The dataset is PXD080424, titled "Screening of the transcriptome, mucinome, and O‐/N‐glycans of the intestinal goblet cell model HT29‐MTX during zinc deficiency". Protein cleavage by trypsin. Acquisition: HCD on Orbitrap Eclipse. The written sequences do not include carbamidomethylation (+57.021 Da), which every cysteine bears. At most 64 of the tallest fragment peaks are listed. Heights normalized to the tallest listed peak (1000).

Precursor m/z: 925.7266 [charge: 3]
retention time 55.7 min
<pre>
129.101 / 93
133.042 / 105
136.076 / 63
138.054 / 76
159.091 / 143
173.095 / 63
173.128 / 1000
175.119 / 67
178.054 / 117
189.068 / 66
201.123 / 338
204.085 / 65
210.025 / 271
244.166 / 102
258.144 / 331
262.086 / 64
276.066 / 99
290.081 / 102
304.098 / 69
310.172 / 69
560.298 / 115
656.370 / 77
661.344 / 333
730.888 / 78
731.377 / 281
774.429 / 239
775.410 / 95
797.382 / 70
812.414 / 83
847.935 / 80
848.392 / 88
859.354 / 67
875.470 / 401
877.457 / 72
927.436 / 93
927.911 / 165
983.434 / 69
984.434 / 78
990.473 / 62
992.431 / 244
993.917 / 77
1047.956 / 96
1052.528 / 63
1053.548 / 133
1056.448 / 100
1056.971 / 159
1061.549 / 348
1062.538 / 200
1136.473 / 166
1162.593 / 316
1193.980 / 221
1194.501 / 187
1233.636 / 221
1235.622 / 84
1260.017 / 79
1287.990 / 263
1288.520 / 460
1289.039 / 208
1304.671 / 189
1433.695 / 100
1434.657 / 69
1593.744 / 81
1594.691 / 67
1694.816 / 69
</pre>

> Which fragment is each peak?
- 244.166: y2
- 560.298: y4
- 661.344: y5
- 774.429: y6
- 875.470: y7
- 1061.549: y8
- 1162.593: y9
- 1233.636: y10
- 1304.671: y11
- 1433.695: y12
- 1593.744: y13
- 797.382: y13^2
- 1694.816: y14
- 927.911: y15^2
- 992.431: y16^2
- 1056.448: y17^2
- 1136.473: y18^2
- 1193.980: y19^2
- 201.123: b2
- 258.144: b3
- 129.101: y1-H2O
- 983.434: y16-H2O^2
- 1047.956: y17-NH3^2
- 173.128: a2
- 189.068: int GM
- 262.086: int CT
- 276.066: int DC
- 290.081: int EC
- 133.042: C(cam) immonium
- 159.091: W immonium

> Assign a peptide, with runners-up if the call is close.
- TVGMDCQECTCEAATWTLTCRPK (99%)

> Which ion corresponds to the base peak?
At m/z 173.128: a2, corresponding to the first 2 residues (TV), charge 1+, minus CO.

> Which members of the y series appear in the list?
y2, y4, y5, y6, y7, y8, y9, y10, y11, y12, y13, y14, y15, y16, y17, y18 and y19.

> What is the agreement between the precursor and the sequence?
The calculated value is m/z 925.7270, and the resulting error is -0.4 ppm.

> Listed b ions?
b2 and b3.